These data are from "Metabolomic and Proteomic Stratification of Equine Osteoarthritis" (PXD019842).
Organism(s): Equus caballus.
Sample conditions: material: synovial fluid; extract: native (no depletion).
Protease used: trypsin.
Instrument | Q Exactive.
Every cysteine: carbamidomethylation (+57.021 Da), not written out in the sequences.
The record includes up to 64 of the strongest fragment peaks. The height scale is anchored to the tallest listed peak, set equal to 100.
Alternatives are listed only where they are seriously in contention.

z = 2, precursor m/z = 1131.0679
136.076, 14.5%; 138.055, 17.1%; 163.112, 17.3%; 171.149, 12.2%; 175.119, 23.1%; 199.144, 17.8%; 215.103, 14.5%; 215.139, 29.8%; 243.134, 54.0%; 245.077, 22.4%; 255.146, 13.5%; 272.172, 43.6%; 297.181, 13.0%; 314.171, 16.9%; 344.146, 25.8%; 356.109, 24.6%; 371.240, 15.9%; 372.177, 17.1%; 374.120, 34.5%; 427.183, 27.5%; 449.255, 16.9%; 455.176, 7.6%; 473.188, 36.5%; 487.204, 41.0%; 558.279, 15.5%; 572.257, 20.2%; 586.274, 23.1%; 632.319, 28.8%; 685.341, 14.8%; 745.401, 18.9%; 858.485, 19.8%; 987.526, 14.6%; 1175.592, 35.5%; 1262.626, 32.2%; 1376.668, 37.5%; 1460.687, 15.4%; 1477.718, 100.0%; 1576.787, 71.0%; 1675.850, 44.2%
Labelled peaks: 175.119: y1 | 272.172: y2 | 371.240: y3 | 632.319: y5 | 745.401: y6 | 858.485: y7 | 987.526: y8 | 1175.592: y10 | 1262.626: y11 | 1376.668: y12 | 1477.718: y13 | 1576.787: y14 | 1675.850: y15 | 243.134: b2 | 372.177: b3 | 487.204: b4 | 586.274: b5 | 685.341: b6 | 255.146: y2-NH3 | 1460.687: y13-NH3 | 215.139: a2 | 558.279: a5 | 171.149: internal-VV-CO | 199.144: internal-VV | 215.103: internal-DV | 245.077: internal-ED | 314.171: internal-DVV | 344.146: internal-EDV | 356.109: internal-EED-H2O | 374.120: internal-EED | 473.188: internal-EEDV
Best match: IEEDVVVTNSGMELLTCVPR
Confidence in the match: firm
Modified residues: only the fixed ones
Formula: C95H161N25O34S2
Calculated mass: 2260.1079 Da
Precursor mass error: +5.9 ppm
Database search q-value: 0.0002
Source protein: Xaa-Pro dipeptidase (PEPD, A0A9L0TT35)
Precursor neutral mass: 2260.121 Da
Stretches of unproven order: I1-E2, G11-M12, T16-C17